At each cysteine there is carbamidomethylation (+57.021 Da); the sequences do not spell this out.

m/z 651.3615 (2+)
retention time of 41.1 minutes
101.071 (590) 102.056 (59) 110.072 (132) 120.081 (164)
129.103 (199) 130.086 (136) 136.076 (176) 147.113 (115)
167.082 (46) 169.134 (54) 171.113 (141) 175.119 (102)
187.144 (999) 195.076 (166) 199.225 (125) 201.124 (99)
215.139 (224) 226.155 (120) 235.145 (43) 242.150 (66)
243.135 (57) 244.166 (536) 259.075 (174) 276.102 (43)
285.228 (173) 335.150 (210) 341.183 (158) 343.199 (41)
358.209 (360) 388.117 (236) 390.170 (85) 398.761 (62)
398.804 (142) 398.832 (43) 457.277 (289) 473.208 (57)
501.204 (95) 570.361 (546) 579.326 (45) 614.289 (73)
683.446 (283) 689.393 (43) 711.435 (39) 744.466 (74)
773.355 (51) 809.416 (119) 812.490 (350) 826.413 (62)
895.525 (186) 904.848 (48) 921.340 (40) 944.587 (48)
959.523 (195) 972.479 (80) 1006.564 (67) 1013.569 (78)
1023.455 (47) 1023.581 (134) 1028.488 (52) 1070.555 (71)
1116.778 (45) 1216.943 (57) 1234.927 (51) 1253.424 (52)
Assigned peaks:
y1 +K 147.113
y2 +P 244.166
y3 +N 358.209
y4 +V 457.277
y5 +I 570.361
y6 +I 683.446
y7 +E 812.490
y8 +M(+15.99) 959.523
b2 +TL 215.139
b3 +Q 343.199
y1-H2O 129.103
y1-NH3 130.086
y2-H2O 226.155
y3-NH3 341.183
y8-CH4SO 895.525
y9-CH4SO 1023.581
y9-NH3 1070.555
b4-NH3 473.208
a2 187.144
internal LQ 242.150
internal EI 243.135
internal QM(+15.99) 276.102
internal M(+15.99)EI 390.170
immonium Q 101.071
immonium E 102.056
Assignment: TLQM(+15.99)EIIVNPK
Match confidence: firm, 99%
Modifications: oxidation on M4 | Share of listed intensity explained: 62% | Backbone bonds with an ion: 9 of 10 | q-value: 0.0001 | Observed mass: 1300.708 Da | Order not fixed by the main ion series: T1-L2

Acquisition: Sample source (organism): Schistosoma mansoni. Recorded for this sample: material: esophageal fragment; time: adult, 45 days after mouse infection. The protease here was trypsin.